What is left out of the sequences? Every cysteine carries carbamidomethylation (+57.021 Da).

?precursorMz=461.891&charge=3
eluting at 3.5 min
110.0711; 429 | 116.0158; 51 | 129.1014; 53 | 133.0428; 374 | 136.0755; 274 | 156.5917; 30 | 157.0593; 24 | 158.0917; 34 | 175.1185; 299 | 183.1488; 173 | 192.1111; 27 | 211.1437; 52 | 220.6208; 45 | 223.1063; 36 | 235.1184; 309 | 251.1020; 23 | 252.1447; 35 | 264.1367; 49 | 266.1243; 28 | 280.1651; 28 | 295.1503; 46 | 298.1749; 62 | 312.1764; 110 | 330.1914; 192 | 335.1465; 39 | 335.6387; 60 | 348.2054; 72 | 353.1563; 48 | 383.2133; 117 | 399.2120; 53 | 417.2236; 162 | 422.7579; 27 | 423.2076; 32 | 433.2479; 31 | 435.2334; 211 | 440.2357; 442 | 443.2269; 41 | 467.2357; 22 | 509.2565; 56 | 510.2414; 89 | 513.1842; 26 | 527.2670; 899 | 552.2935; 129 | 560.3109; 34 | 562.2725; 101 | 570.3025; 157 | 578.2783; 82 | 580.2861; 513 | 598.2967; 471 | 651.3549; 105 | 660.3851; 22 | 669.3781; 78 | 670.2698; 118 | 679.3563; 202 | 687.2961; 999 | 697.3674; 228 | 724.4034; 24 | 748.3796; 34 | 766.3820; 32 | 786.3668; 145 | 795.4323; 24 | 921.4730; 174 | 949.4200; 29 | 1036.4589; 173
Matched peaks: 175.1185 is y1, 312.1764 is y2, 156.5917 is y2++, 383.2133 is y3, 192.1111 is y3++, 440.2357 is y4, 220.6208 is y4++, 527.2670 is y5, 264.1367 is y5++, 687.2961 is y6, 786.3668 is y7, 949.4200 is y8, 1036.4589 is y9, 235.1184 is b2, 348.2054 is b3, 435.2334 is b4, 598.2967 is b5, 697.3674 is b6, 158.0917 is y1-NH3, 295.1503 is y2-NH3, 423.2076 is y4-NH3, 509.2565 is y5-H2O, 510.2414 is y5-NH3, 670.2698 is y6-NH3, 335.1465 is y6-H2O++, 335.6387 is y6-NH3++, 330.1914 is b3-H2O, 417.2236 is b4-H2O, 580.2861 is b5-H2O, 679.3563 is b6-H2O, 570.3025 is a5, 183.1488 is int(PI-CO), 211.1437 is int(PI), 223.1063 is int(SY-CO), 251.1020 is int(SY), 266.1243 is int(GAH), 280.1651 is int(PIS-H2O), 298.1749 is int(PIS), 353.1563 is int(SGAH), 110.0711 is H immonium, 133.0428 is C(cam) immonium, 136.0755 is Y immonium
What it could be:
* HPISYVCSGAHR [99%]
Chemical formula: C59H90N20O17S
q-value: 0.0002
Neutral mass: 1382.651 Da
Order taken from the database: H1-P2

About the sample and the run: Recorded for this sample: material: cells. The proteins underwent trypsin digestion. Spectra were acquired on Orbitrap Fusion Lumos.